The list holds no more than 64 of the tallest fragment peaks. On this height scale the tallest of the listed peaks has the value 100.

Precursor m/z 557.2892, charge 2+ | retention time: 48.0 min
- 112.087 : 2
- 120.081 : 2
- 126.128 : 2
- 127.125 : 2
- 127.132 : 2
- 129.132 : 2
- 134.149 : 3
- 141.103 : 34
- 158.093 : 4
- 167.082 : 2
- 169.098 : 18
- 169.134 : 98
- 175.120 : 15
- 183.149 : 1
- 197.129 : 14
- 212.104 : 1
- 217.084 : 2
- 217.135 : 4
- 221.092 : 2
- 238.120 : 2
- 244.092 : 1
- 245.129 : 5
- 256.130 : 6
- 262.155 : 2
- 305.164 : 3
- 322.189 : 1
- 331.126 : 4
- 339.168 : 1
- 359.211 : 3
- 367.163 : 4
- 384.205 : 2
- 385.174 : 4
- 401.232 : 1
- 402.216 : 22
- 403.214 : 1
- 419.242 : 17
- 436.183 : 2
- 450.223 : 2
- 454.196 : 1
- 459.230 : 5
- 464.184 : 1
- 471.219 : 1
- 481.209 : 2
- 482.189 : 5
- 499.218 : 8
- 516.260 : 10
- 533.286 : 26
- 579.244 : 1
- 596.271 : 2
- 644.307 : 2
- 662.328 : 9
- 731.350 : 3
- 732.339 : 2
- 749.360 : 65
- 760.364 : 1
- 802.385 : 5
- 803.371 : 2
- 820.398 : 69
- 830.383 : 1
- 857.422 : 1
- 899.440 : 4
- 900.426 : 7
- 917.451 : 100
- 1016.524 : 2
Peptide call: PVPASENPFR, probability 0.99
Modified residues: none
Precursor error: +2.1 ppm
Explained intensity: 92%
Cleavages seen: 9 of 9
Precursor neutral mass: 1112.564 Da
Peptide ends: one end was not made by the enzyme
Order not shown by the fragments: none
Explained peaks: 112.087 -> imm(R-NH3), 120.081 -> imm(F), 141.103 -> internal-PA-CO, 158.093 -> y1-NH3, 169.098 -> internal-PA, 169.134 -> a2, 175.120 -> y1, 197.129 -> b2, 212.104 -> internal-NP, 217.084 -> internal-SE, 217.135 -> internal-PF-CO, 238.120 -> internal-PAS-H2O, 244.092 -> internal-EN, 245.129 -> internal-PF, 256.130 -> internal-PAS, 305.164 -> y2-NH3, 322.189 -> y2, 331.126 -> internal-SEN, 385.174 -> internal-PASE, 401.232 -> y3-H2O, 402.216 -> y3-NH3, 419.242 -> y3, 450.223 -> y8-H2O++, 459.230 -> y8++, 499.218 -> internal-PASEN, 516.260 -> y4-NH3, 533.286 -> y4, 596.271 -> internal-PASENP, 662.328 -> y5, 731.350 -> y6-H2O, 732.339 -> y6-NH3, 749.360 -> y6, 802.385 -> y7-H2O, 803.371 -> y7-NH3, 820.398 -> y7, 899.440 -> y8-H2O, 900.426 -> y8-NH3, 917.451 -> y8, 1016.524 -> y9

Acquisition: Sample: Mus musculus. Recorded for this sample: material: medial prefrontal cortex. enzyme=trypsin. Tandem mass spectra were obtained on Orbitrap Fusion Lumos.